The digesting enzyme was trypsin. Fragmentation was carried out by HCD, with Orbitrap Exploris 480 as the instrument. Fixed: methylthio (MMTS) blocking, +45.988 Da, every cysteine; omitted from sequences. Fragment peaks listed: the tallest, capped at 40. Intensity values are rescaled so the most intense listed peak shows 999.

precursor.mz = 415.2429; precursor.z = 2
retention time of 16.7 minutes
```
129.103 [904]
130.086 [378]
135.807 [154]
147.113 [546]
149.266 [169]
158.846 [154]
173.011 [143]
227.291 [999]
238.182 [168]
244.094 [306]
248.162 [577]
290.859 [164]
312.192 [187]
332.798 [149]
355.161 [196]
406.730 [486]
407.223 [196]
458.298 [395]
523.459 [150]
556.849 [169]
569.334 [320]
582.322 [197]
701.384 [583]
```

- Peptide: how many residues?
  A total of 7 residues.

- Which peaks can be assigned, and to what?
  {"y1": 147.113, "y2": 248.162, "y4": 458.298, "y6": 701.384, "b5": 582.322, "y1-H2O": 129.103, "y1-NH3": 130.086, "y5-NH3": 569.334, "b3-NH3": 355.161, "parent-NH3++": 406.730, "int DQ": 244.094, "int PIT": 312.192}

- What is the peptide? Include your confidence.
  KDQPITK, 0.95

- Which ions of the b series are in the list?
  b5.

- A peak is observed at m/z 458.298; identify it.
  Assignment for m/z 458.298: y4, i.e. the last 4 residues (PITK), charge 1+.

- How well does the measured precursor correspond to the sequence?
  By calculation the m/z is 415.2425, which means an error of +0.9 ppm.

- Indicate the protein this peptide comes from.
  Clustered mitochondria protein homolog (AT9943_LOCUS13402, A0A7G2EQQ3), residues 938 to 944 (other genes whose proteins hold it: 3).